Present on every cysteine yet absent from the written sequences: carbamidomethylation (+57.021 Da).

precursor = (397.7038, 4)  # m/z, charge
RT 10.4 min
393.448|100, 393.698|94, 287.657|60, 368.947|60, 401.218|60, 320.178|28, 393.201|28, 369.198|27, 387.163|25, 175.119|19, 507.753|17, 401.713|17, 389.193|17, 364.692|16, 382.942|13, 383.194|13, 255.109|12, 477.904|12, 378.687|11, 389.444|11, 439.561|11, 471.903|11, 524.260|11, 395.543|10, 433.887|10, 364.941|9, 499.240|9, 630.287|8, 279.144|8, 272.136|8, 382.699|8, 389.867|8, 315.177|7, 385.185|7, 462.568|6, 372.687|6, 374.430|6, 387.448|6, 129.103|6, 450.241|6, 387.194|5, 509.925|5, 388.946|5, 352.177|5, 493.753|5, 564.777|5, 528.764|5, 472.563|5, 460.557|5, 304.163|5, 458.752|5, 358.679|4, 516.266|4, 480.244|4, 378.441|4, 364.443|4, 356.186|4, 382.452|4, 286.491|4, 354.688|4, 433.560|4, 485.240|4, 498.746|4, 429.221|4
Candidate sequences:
1. DRDKDRVENRER (prob. 0.99)
PTMs: none
Formula: C61H106N26O24
Calculated mass: 1586.7873 Da
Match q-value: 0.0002
Species: Trichoplusia ni
Residues whose order the peaks leave open: K4-D5
Peak annotations:
175.119 y1
304.163 y2
287.657 y4++
352.177 y5++
401.713 y6++
320.178 y7+++
401.218 y9+++
439.561 y10+++
368.947 y11++++
272.136 b2
387.163 b3
630.287 b5
393.698 b6++
507.753 b8++
564.777 b9++
471.903 b11+++
279.144 y4-NH3++
528.764 y8-NH3++
255.109 b2-NH3
385.185 b6-NH3++
498.746 b8-H2O++
499.240 b8-NH3++
393.201 prec-H2O++++
393.448 prec-NH3++++
369.198 y11++++ 13C

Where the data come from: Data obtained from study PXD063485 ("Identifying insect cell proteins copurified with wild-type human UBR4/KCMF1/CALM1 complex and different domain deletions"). The sample comes from Trichoplusia ni. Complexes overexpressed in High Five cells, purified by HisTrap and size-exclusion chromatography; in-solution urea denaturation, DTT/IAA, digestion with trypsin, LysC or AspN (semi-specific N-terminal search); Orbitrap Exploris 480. Conditions of this sample: strain: High Five cells; material: purified recombinant human UBR4/KCMF1/CALM1 complex with copurified insect proteins; extract: HisTrap affinity and size-exclusion purification. The peptides come from proteins digested with Asp-N. The fragmentation method was HCD, and the measurements were made on Orbitrap Exploris 480.